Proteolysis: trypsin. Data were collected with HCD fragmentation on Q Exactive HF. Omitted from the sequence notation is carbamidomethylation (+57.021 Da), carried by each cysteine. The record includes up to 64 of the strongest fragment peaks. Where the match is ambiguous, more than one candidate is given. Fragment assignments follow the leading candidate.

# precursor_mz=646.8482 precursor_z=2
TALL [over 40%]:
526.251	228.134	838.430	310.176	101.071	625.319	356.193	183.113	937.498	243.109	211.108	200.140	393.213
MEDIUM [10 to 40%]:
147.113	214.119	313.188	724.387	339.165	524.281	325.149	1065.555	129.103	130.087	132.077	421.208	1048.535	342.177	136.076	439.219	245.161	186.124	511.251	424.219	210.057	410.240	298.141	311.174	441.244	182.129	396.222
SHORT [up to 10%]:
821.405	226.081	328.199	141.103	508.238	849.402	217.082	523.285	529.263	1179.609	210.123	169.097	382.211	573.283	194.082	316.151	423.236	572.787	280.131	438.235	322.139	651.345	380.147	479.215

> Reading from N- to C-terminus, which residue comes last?
K, lysine.

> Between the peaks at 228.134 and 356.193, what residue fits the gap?
Measured gap 128.059 versus residue mass 128.059: a match to glutamine (Q).

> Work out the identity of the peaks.
147.113 → y1
310.176 → y2
439.219 → y3
526.251 → y4
625.319 → y5
724.387 → y6
838.430 → y7
937.498 → y8
1065.555 → y9
1179.609 → y10
228.134 → b2
356.193 → b3
129.103 → y1-H2O
130.087 → y1-NH3
421.208 → y3-H2O
508.238 → y4-H2O
821.405 → y7-NH3
1048.535 → y9-NH3
524.281 → y9-H2O^2+
210.123 → b2-H2O
211.108 → b2-NH3
339.165 → b3-NH3
438.235 → b4-NH3
651.345 → b6-NH3
200.140 → a2
328.199 → a3
186.124 → int VN-CO
214.119 → int VN
217.082 → int SE
243.109 → int NQ
298.141 → int VSE-H2O
313.188 → int VNV
316.151 → int VSE
342.177 → int NQV
380.147 → int SEY
441.244 → int QVNV
479.215 → int VSEY
101.071 → Imm-Q
136.076 → Imm-Y

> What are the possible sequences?
LNQVNVVSEYK (prob. 99%)